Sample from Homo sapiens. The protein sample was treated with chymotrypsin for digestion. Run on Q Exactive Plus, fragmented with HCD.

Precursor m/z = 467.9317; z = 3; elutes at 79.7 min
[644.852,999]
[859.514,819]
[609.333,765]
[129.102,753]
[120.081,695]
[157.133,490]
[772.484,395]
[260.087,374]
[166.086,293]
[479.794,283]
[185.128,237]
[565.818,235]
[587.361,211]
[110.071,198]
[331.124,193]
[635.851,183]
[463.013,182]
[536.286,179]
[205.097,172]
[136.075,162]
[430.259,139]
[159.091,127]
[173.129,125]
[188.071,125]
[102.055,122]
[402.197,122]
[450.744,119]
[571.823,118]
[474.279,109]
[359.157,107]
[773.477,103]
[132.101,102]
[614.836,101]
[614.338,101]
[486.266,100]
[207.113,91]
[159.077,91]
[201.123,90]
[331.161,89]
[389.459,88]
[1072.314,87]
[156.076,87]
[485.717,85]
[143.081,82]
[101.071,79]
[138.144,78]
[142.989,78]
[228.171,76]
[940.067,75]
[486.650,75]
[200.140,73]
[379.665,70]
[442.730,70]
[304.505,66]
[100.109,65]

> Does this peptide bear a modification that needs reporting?
None.

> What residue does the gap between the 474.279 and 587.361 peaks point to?
With a residue mass of 113.084, leucine or isoleucine (L/I) matches the gap of 113.082.

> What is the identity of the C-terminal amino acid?
Tryptophan, i.e. W.

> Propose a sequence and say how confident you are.
IASGDVSGKLRIW (99%)

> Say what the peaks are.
{"y1": 205.097, "y3": 474.279, "y4": 587.361, "y6": 772.484, "y7": 859.514, "y7^2": 430.259, "y8^2": 479.794, "y10^2": 565.818, "y11^2": 609.333, "y12^2": 644.852, "b2": 185.128, "y12-H2O^2": 635.851, "a2": 157.133, "internal-AS": 159.077, "internal-SGD": 260.087, "internal-ASGD": 331.124, "internal-SGDV": 359.157, "imm(W)": 159.091}

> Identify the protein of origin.
WD repeat-containing protein 1 (WDR1, O75083), residues 73 to 85.